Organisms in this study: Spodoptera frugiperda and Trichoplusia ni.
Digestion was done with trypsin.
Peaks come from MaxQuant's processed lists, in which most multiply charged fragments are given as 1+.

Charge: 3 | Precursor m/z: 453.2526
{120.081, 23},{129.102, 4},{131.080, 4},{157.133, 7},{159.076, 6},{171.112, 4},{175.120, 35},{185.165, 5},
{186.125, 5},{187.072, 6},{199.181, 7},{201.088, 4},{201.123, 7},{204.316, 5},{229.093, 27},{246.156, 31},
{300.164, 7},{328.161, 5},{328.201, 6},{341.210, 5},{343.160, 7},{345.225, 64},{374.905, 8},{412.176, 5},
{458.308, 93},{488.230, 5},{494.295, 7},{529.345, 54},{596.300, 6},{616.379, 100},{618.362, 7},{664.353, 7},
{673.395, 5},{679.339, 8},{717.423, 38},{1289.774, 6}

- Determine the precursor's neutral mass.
  1356.736 Da, calculated as (m/z − 1.00728) × 3.

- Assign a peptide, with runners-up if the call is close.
  GGNVEALTSALVAR - high

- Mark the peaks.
  175.120 is y1; 246.156 is y2; 345.225 is y3; 458.308 is y4; 529.345 is y5; 616.379 is y6; 717.423 is y7; 229.093 is b3; 328.161 is b4; 328.201 is y3-NH3; 131.080 is internal-SA-CO; 159.076 is internal-SA; 171.112 is internal-VA; 201.088 is internal-EA; 343.160 is internal-NVE

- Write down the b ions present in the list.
  b3 and b4.

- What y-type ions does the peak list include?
  y1, y2, y3, y4, y5, y6 and y7.

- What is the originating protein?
  Optineurin isoform X3 (LOC113505350, A0A7E5WU49, Trichoplusia ni), residues 499 to 512.